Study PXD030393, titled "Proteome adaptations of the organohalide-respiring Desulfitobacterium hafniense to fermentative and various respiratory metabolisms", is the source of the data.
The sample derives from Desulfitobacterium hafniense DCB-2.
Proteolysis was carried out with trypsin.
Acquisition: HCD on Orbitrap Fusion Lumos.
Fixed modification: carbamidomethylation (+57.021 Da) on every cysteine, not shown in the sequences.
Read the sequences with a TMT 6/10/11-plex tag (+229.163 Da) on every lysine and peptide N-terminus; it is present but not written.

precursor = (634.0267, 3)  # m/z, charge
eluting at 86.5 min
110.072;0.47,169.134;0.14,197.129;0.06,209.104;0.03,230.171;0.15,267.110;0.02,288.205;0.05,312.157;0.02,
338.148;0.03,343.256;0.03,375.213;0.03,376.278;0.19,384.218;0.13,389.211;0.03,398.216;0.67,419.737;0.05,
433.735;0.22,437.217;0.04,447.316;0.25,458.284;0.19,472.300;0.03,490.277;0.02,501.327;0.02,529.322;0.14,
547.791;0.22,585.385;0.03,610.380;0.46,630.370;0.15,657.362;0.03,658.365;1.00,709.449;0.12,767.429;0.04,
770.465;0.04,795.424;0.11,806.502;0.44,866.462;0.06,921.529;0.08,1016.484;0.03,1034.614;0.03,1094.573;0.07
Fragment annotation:
mz,ion
376.278,y1 +K
447.316,y2 +A
610.380,y3 +Y
709.449,y4 +V
806.502,y5 +P
921.529,y6 +D
1034.614,y7 +L
343.256,b1 +I
458.284,b2 +D
529.322,b3 +A
658.365,b4 +E
795.424,b5 +H
398.216,b5^2
866.462,b6 +A
433.735,b6^2
490.277,b7^2 +L
1094.573,b8 +D
547.791,b8^2
389.211,b5-18^2
501.327,a3
630.370,a4
767.429,a5
169.134,PV-28 internal
197.129,PV internal
209.104,HA internal
267.110,EH internal
312.157,DPV internal
338.148,AEH internal
437.217,HALD internal
110.072,immonium H
230.171,whole tag
Possible peptides:
1. IDAEHALDPVYAK (near certain)
Chemical formula: C81[13C]8H140N18[15N]2O25
Precursor error: +3.9 ppm
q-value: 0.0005
Protein match: Protein RecA (recA, B8G068)
Location: 94-106
Protein's organism: Desulfitobacterium hafniense
Neutral mass: 1899.058 Da
Cleavage: one end was not made by the enzyme